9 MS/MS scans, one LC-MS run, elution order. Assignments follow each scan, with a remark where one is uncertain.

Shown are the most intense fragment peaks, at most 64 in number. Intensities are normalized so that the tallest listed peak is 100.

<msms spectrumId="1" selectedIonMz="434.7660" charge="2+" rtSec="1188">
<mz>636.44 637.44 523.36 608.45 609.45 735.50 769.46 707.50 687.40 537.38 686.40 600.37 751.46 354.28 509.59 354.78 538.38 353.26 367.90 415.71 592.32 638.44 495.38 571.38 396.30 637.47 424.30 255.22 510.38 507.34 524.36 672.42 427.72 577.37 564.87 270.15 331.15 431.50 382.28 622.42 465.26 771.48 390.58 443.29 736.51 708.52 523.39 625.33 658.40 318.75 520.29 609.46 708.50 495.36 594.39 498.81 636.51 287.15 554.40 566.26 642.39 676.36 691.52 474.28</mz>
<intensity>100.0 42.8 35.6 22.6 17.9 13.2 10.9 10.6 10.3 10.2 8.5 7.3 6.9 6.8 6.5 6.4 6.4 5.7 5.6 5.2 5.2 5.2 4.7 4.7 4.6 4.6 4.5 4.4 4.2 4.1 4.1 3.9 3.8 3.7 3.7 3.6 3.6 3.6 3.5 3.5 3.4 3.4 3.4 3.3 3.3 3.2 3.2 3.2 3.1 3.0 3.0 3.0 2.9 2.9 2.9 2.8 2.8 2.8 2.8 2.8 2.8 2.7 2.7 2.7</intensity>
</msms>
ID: VPRAVLVD - secure, 99%
Peaks accounted for: 353.26 (b3), 424.30 (b4), 523.36 (b5), 608.45 (a6), 636.44 (b6), 672.42 (y6), 707.50 (a7), 735.50 (b7), 736.51 (b7 iso1), 751.46 (y7-H2O), 769.46 (y7)

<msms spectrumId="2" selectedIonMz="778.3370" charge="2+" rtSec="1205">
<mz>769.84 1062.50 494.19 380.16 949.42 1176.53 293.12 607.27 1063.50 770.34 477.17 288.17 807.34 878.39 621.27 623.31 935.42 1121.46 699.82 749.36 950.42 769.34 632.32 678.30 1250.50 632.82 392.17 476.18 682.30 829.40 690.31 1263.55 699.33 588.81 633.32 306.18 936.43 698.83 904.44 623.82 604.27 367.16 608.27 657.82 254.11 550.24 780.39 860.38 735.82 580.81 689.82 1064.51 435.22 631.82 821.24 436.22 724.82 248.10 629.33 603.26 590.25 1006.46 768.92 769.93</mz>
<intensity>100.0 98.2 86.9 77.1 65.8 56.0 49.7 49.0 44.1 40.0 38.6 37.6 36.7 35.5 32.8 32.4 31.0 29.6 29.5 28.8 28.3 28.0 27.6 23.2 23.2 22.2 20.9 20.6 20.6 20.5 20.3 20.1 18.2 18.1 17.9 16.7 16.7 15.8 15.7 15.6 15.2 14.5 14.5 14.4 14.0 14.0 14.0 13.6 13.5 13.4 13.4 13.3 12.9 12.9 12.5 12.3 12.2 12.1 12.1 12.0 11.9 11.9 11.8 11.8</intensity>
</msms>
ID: ASFEDAKEALNSC[Carbamidomethyl]N - secure, 99%
Peaks accounted for: 288.17 (b3-H2O), 293.12 (y2), 306.18 (b3), 380.16 (y3), 435.22 (b4), 476.18 (y4-H2O), 477.17 (y4-NH3), 494.19 (y4), 550.24 (b5), 588.81 (b11++), 590.25 (y5-NH3), 603.26 (b6-H2O), 607.27 (y5), 608.27 (y5 iso1), 621.27 (b6), 632.32 (b12++), 678.30 (y6), 699.33 (y12++), 749.36 (b7), 769.34 (p-H2O++), 807.34 (y7), 860.38 (b8-H2O), 878.39 (b8), 935.42 (y8), 936.43 (y8 iso1), 949.42 (b9), 950.42 (b9 iso1), 1006.46 (y9), 1062.50 (b10), 1063.50 (b10 iso1), 1121.46 (y10), 1176.53 (b11), 1250.50 (y11), 1263.55 (b12)

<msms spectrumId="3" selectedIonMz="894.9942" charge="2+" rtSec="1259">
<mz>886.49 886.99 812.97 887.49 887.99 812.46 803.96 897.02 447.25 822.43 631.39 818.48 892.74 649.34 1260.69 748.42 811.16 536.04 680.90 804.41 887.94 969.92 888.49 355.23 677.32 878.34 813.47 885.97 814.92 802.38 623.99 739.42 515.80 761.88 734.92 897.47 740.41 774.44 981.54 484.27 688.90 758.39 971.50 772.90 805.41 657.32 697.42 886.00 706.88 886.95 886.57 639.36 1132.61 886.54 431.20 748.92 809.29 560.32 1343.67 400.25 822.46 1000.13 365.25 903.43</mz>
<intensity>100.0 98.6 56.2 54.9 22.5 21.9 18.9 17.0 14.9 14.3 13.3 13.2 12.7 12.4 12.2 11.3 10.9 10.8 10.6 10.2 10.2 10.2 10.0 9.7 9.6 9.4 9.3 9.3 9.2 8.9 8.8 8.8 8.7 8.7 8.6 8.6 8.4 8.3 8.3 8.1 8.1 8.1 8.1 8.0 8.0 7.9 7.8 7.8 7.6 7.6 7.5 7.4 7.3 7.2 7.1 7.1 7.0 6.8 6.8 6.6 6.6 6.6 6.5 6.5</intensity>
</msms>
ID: QASIEKGGSLPKVEAKF - probable, 90%
Peaks accounted for: 365.25 (y3), 400.25 (b4), 639.36 (b6-H2O), 657.32 (b6), 697.42 (b7-NH3), 818.48 (y7), 885.97 (p-H2O++), 971.50 (b10), 1132.61 (y11), 1260.69 (y12)

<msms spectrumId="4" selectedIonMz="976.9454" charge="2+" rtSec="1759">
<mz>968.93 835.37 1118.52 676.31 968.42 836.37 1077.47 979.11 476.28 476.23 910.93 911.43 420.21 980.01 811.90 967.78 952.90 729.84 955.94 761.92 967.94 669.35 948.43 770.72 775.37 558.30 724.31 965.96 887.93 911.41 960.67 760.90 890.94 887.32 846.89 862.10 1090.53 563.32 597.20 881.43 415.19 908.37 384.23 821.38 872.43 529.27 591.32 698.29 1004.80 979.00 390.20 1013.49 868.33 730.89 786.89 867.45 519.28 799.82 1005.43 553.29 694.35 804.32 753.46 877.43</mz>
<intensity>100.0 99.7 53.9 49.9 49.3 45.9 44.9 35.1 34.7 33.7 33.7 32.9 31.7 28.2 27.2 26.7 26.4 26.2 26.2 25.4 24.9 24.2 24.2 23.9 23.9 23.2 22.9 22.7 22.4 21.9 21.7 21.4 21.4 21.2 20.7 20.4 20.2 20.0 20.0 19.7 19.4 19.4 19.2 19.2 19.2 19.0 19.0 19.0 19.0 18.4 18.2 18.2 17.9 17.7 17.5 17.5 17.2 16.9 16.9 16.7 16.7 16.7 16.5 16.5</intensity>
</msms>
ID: GGFGEVESIELPM[Oxidation]DNKTN - secure, 99%
Peaks accounted for: 420.21 (a5), 476.28 (y4), 519.28 (a6), 529.27 (b6-H2O), 591.32 (y5), 676.31 (b7), 753.46 (y13++), 835.37 (y7), 836.37 (y7 iso1), 910.93 (b17++ or y16-H2O++), 948.43 (y8), 968.42 (p-H2O++), 968.93 (p-NH3++), 1005.43 (b10), 1077.47 (y9), 1118.52 (b11)

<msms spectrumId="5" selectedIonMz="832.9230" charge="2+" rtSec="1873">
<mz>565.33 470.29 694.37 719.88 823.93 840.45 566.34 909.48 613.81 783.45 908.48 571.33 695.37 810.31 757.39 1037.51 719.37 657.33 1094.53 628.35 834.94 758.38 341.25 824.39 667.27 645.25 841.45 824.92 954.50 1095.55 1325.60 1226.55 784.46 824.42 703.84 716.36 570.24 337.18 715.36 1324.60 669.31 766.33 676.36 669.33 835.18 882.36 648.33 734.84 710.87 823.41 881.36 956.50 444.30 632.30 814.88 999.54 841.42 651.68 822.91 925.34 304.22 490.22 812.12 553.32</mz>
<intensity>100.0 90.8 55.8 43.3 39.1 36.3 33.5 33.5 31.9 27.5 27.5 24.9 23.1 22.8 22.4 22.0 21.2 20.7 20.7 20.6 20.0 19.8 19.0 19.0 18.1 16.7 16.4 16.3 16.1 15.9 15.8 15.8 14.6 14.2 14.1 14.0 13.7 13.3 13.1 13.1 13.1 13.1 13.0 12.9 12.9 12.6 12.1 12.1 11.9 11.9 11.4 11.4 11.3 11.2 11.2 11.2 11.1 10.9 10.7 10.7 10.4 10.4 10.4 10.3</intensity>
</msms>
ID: NILETGETLEPAGAHL - secure, 99%
Peaks accounted for: 341.25 (b3), 470.29 (b4), 553.32 (b5-H2O), 565.33 (y6), 566.34 (y6 iso1), 571.33 (b5), 628.35 (b6), 676.36 (y7-H2O), 694.37 (y7), 695.37 (y7 iso1), 719.37 (y14++), 757.39 (b7), 823.93 (p-H2O++), 840.45 (b8-H2O), 908.48 (y9), 954.50 (b9-NH3), 1037.51 (y10), 1094.53 (y11), 1095.55 (y11 iso1), 1324.60 (y13), 1325.60 (b13)

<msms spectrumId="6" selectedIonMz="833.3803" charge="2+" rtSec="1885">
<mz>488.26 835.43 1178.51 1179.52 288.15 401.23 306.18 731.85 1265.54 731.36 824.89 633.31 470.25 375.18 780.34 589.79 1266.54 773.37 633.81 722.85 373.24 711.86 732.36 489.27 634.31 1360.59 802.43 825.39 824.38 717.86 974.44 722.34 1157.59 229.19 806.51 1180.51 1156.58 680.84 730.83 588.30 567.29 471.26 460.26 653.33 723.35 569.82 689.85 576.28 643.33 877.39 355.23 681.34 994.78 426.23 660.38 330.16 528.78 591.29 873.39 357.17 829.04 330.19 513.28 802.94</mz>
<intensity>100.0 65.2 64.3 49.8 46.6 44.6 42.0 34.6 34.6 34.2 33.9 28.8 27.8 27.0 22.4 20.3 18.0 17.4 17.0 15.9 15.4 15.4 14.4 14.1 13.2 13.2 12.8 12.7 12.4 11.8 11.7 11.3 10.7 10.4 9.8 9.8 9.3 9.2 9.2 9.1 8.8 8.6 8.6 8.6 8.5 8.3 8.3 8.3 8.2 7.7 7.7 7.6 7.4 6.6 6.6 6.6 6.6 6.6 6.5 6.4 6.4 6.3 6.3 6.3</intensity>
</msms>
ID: TGEISPGMIKDCGATW - probable, 90%
Peaks accounted for: 288.15 (b3), 306.18 (y2), 373.24 (a4), 401.23 (b4), 460.26 (a5), 470.25 (b5-H2O), 471.26 (b5-H2O iso1), 488.26 (b5), 489.27 (b5 iso1), 567.29 (b6-H2O), 589.79 (y11++), 633.31 (y12++), 680.84 (b14++ or y13-H2O++), 689.85 (y13++), 731.36 (b15++), 773.37 (b8), 780.34 (y7), 824.38 (p-H2O++), 1178.51 (y11), 1179.52 (y11 iso1), 1265.54 (y12), 1266.54 (y12 iso1), 1360.59 (b14)

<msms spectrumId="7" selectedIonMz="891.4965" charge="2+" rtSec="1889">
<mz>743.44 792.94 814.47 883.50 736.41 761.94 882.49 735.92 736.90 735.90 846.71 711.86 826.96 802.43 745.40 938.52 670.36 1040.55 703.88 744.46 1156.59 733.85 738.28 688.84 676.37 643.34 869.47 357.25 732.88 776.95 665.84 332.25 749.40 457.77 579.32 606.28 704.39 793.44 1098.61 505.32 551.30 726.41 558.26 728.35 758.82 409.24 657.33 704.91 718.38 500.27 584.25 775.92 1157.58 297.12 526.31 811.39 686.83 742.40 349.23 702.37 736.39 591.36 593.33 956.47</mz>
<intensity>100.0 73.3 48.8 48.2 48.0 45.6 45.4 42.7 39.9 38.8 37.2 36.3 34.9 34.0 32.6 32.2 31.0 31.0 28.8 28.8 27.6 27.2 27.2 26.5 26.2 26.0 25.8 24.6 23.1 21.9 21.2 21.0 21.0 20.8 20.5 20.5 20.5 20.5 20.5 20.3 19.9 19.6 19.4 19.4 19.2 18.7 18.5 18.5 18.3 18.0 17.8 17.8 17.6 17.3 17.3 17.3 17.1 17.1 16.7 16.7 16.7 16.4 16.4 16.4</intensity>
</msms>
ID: VVLPTETEVAPAKDVTL - outside chance, 25%; another sequence or form - favoured, 75%
Peaks accounted for: 332.25 (y3), 409.24 (b4), 558.26 (y5-NH3), 735.92 (y14++), 743.44 (y7), 744.46 (y7 iso1), 814.47 (y8), 869.47 (b8), 882.49 (p-H2O++)

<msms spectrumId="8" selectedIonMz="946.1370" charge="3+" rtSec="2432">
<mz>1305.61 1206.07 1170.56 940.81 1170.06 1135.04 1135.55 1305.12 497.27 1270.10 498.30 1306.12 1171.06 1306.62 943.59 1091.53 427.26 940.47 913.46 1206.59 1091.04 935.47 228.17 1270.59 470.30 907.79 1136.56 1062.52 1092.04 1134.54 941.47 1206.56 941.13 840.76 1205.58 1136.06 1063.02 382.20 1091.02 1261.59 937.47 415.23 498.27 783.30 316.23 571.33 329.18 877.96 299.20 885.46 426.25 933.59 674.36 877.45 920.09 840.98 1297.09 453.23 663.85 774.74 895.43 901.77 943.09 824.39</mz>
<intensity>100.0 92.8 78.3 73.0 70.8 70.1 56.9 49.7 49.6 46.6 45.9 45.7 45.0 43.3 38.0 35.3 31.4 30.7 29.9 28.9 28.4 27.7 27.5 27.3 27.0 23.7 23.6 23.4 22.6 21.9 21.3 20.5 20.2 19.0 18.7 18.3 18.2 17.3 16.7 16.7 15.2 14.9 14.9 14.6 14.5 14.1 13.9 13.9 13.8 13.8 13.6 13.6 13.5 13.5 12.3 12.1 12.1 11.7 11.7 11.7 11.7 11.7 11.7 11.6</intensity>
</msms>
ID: VQAQAASGEELAVAVAERVQEKDSGFF - probable, 90%
Peaks accounted for: 228.17 (b2), 299.20 (b3), 415.23 (y7++), 427.26 (b4), 824.39 (b9-H2O), 913.46 (y26+++), 933.59 (y17++), 940.81 (b19++), 1062.52 (y19++), 1091.53 (y20++), 1135.04 (y21++), 1170.56 (y22++), 1206.07 (y23++), 1270.10 (y24++), 1305.61 (y25++)

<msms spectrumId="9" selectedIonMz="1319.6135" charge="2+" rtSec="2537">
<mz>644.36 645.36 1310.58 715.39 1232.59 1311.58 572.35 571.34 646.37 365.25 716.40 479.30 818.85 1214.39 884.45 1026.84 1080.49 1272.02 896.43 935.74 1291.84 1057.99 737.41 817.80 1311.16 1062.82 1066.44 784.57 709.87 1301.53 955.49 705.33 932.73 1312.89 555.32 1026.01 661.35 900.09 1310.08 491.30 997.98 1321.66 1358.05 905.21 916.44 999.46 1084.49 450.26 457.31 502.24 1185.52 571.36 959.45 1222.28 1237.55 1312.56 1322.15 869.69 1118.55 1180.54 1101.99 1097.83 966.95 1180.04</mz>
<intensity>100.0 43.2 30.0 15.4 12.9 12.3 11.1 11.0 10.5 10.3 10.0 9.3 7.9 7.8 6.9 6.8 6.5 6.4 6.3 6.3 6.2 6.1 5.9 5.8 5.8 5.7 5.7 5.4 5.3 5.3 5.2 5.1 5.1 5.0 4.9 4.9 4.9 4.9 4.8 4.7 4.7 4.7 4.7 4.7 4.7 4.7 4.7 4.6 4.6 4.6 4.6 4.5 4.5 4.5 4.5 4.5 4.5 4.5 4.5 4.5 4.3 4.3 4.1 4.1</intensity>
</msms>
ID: ASLGKNPTDAYLDAMMN[Deamidated]EAPGPINF - favoured, 70%; ASLGKNPTDAYLDAMMNEAPGPIN[Deamidated]F - outside chance, 5%; ASLGKN[Deamidated]PTDAYLDAMMNEAPGPINF - outside chance, 5%; another sequence or form - outside chance, 20%
Peaks accounted for (best match): 457.31 (b5), 571.34 (b6), 644.36 (y6), 645.36 (y6 iso1), 715.39 (y7), 884.45 (b9), 955.49 (b10), 959.45 (y9), 1118.55 (b11), 1310.58 (p-H2O++)

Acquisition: The material is from Homo sapiens. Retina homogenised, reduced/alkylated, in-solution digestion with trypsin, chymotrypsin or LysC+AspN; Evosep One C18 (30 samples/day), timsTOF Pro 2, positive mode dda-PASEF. Sample conditions: material: neural retina; clinical group: healthy (no visual impairment). Digestion was done with chymotrypsin. Data acquired on timsTOF Pro 2. Low-resolution MS/MS; allow 0.5 m/z on fragment masses.